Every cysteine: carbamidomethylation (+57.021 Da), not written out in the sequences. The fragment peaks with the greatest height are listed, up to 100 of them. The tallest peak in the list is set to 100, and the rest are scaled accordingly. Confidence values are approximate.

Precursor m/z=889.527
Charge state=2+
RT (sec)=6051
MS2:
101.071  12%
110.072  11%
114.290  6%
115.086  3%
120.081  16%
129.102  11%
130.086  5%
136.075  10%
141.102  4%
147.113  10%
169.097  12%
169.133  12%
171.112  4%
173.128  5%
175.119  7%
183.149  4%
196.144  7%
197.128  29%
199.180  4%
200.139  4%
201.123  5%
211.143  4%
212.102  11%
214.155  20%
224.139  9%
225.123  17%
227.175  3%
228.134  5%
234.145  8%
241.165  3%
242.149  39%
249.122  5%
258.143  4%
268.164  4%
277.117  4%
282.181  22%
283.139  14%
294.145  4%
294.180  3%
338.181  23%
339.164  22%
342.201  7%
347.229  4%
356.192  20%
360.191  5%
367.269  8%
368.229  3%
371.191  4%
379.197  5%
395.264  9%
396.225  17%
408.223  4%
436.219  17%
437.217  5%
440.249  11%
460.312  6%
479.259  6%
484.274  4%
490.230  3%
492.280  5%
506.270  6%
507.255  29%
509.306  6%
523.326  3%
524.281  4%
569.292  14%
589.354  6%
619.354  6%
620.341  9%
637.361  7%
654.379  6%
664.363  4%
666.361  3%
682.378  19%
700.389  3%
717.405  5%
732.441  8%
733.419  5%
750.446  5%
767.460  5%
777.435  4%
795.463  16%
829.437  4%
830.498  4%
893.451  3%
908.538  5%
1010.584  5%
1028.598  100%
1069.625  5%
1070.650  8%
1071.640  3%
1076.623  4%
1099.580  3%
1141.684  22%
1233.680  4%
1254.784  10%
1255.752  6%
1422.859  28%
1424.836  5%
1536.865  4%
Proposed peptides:
1. QLNPALIPTLQELLSK, probability 99%
Formula: C81H140N20O24; Calculated mass: 1777.0349 Da; Intensity explained: 69%; Cleavages seen: 12 of 15; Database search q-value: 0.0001; Protein: Ubiquitin carboxyl-terminal hydrolase 34 (USP34, Q70CQ2); Order not shown by the fragments: Q1-L2, P4-A5, P8-T9
Assignments: y_9 (1028.598), b_2 (242.149), b_5-17 (507.255), y_13 (1422.859), b_3-18 (338.181), int PAL (282.181), y_10 (1141.684), b_3-17 (339.164), a_2 (214.155), b_3 (356.192), int PTLQEL (682.378), int LNPA (396.225), b_4-17 (436.219), b_2-17 (225.123), int NPA (283.139), int PTLQE (569.292), int PA (169.097), a_1 (101.071), int PTLQ (440.249), int NP (212.102), y_1-18 (129.102), y_1 (147.113), int PALI (395.264), b_6-17 (620.341), b_2-18 (224.139), b_7-18 (732.441), y_2 (234.145), b_6 (637.361), b_5-18 (506.270), y_5 (589.354), b_6-18 (619.354), y_4 (460.312), int LN (228.134), y_9-18 (1010.584), y_6 (717.405), b_7-17 (733.419), int LS (201.123), b_7 (750.446), y_1-17 (130.086), int LS-28 (173.128), int LN-28 (200.139), int PA-28 (141.102), int LI-28 (199.180), int LQE (371.191), b_5 (524.281), int IP-28 (183.149), int IP (211.143), y_7 (830.498), int LQEL (484.274), y_3 (347.229), int LI (227.175), y_6-17 (700.389)

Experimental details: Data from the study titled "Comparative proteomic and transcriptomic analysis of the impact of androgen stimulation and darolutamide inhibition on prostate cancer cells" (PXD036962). In terms of species, the sample is from Homo sapiens. Sample details: strain: VCaP; material: prostate cancer cell line. Proteolytic enzyme: trypsin. Fragmentation was carried out by HCD, with Q Exactive Plus as the instrument.